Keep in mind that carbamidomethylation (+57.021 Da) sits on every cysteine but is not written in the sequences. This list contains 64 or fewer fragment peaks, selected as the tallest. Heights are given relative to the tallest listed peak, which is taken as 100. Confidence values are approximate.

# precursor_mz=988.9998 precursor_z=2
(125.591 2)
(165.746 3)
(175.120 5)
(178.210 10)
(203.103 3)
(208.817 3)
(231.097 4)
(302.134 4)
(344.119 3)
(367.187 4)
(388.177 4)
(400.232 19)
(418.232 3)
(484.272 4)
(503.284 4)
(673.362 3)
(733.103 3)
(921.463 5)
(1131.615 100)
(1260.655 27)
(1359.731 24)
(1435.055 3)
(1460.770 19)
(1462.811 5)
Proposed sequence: TEASQTVEPITFSSVPQR (prob. 0.99)
Chemical formula: C85H137N23O31
Calculated monoisotopic mass: 1975.9851 Da
Precursor error: -0.0 ppm
Protein match: Zinc finger and BTB domain-containing protein 14-like (LOC113503668, A0A7E5WL78)
Residues: 173-190
Protein's organism: Trichoplusia ni
Stretches of unproven order: T1-E2, S4-Q5, P9-F12, S13-V15, P16-Q17
Fragment matches: 175.120 y1; 203.103 a2; 231.097 b2; 302.134 b3; 400.232 y3; 673.362 y6; 1131.615 y10; 1260.655 y11; 1359.731 y12; 1460.770 y13

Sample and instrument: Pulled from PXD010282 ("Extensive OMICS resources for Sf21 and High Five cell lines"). Organisms in this study: Spodoptera frugiperda and Trichoplusia ni. Conditions of this sample: strain: High Five; material: cells; extract: tryptic peptides, high pH reversed-phase prefractionated; method: MaxQuant Andromeda peak list, HCD FTMS. The peptides result from digestion with trypsin. Fragment peaks have been charge-reduced to 1+ wherever their charge could be determined.